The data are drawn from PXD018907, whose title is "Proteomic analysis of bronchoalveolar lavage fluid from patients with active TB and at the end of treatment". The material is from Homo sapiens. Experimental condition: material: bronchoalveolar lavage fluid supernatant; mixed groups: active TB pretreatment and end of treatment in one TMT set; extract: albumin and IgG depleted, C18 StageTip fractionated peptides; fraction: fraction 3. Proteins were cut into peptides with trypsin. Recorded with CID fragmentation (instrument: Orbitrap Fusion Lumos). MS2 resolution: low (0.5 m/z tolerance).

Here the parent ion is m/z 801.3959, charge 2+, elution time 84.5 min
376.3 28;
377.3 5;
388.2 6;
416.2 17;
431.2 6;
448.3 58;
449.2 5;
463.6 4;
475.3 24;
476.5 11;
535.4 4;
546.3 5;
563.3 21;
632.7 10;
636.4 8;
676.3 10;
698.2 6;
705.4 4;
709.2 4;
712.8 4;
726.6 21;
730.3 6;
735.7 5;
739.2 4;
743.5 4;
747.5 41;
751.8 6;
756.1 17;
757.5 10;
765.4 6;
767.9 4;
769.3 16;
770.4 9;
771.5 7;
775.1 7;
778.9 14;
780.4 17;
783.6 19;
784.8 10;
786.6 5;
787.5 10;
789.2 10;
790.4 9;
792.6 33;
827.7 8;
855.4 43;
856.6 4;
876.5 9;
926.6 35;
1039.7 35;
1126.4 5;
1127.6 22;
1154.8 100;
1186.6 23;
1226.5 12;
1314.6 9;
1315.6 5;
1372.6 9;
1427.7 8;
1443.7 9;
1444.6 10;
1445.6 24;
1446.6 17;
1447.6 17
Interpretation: [TMT6plex]-GEFYEALDC[Carbamidomethyl]LR
Est. probability: 99%
Modified residues: a TMT 6/10/11-plex tag on the N-terminus and carbamidomethylation on C9; Calculated monoisotopic mass: 1600.7758 Da; Precursor mass error: +0.9 ppm; Organism: Homo sapiens; Stretches of unproven order: G1-E2, L7-D8
Labelled peaks: 388.2 [a2+], 416.2 [b2+], 431.2 [y3-NH3+], 448.3 [y3+], 449.2 [y3+ isotope], 535.4 [a3+], 563.3 [y4+ or b3+], 676.3 [y5+], 726.6 [b4+], 730.3 [y6-NH3+], 747.5 [y6+], 792.6 [precursor-H2O++], 855.4 [b5+], 856.6 [b5+ isotope], 876.5 [y7+], 926.6 [b6+], 1039.7 [y8+], 1154.8 [b8+], 1186.6 [y9+], 1314.6 [b9+], 1427.7 [b10+]